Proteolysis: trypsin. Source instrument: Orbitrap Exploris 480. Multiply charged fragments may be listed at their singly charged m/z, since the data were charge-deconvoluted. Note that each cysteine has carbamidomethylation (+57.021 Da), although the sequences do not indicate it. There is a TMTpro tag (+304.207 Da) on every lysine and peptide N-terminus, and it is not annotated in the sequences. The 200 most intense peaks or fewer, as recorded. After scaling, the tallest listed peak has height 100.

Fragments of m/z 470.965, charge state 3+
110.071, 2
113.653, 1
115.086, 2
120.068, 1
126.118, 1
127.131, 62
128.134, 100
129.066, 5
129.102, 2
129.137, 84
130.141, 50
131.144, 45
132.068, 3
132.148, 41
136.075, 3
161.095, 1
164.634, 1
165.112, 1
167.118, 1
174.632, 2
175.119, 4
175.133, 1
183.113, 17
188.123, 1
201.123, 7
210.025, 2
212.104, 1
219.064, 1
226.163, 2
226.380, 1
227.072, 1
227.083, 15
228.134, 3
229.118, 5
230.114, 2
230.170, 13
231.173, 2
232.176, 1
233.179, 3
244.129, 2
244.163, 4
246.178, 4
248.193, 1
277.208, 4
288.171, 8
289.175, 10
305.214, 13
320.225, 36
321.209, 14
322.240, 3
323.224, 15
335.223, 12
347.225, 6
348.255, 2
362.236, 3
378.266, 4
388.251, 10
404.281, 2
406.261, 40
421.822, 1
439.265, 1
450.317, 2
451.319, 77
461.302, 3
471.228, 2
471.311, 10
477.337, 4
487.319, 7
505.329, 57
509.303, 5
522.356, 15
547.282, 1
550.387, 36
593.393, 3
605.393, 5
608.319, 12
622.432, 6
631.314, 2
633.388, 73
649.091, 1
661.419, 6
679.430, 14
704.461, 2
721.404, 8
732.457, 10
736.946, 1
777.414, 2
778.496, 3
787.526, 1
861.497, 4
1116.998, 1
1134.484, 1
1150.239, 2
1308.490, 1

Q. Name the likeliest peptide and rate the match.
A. TVQVEVK, very strong

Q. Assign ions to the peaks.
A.
451.319  y1
226.163  y1^2
550.387  y2
679.430  y3
778.496  y4
406.261  b1
505.329  b2
633.388  b3
732.457  b4
861.497  b5
661.419  y3-18
487.319  b2-18
378.266  a1
477.337  a2
605.393  a3
704.461  a4
201.123  internal VE-28
228.134  internal VQ
229.118  internal VE
305.214  whole tag
126.118  reporter
127.131  reporter
128.134  reporter
129.137  reporter
130.141  reporter
131.144  reporter
132.148  reporter

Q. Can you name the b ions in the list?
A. b1, b2, b3, b4 and b5.